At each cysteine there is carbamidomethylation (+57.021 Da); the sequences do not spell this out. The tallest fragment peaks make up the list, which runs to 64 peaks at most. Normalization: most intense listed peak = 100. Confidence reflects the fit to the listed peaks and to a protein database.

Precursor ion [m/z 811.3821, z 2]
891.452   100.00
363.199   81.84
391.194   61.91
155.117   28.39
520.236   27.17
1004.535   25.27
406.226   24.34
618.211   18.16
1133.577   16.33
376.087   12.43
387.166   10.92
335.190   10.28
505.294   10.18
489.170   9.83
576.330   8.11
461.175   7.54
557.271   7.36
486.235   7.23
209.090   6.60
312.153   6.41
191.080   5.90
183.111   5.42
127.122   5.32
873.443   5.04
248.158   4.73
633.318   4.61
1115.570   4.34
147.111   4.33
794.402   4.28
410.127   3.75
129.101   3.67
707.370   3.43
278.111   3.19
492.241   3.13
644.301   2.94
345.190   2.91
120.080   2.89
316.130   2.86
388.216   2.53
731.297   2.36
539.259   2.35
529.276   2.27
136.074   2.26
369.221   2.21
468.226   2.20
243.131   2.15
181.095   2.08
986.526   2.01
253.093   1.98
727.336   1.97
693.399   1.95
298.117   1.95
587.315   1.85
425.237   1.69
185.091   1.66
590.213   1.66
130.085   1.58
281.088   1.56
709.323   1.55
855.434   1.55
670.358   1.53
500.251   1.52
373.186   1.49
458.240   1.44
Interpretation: (pyro)-QPS(ph)IELPSMAVASTK [high]
Calculated mass: 1620.7470 Da | Precursor error: +1.6 ppm | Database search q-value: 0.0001 | From protein: Lymphocyte-specific protein 1 (Lsp1, A0A8I5ZYW3) | Observed mass: 1620.750 Da
Identified fragments:
147.111	y1
248.158	y2
335.190	y3
406.226	y4
505.294	y5
576.330	y6
707.370	y7
794.402	y8
891.452	y9
1004.535	y10
1133.577	y11
209.090	b2
376.087	b3
489.170	b4
618.211	b5
731.297	b6
129.101	y1-H2O
130.085	y1-NH3
388.216	y4-H2O
873.443	y9-H2O
986.526	y10-H2O
1115.570	y11-H2O
191.080	b2-H2O
278.111	b3-H3PO4
391.194	b4-H3PO4
520.236	b5-H3PO4
633.318	b6-H3PO4
181.095	a2
461.175	a4
590.213	a5
185.091	int PS
243.131	int IE
253.093	int S(ph)I-CO
281.088	int S(ph)I
298.117	int PSM-H2O
316.130	int PSM
373.186	int MAVA
387.166	int PSMA
410.127	int S(ph)IE
486.235	int PSMAV
557.271	int PSMAVA

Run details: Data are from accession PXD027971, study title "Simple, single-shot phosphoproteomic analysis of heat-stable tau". Species listed for the study: Macaca mulatta and Rattus norvegicus. Digestion enzyme: trypsin. Instrument: Q Exactive.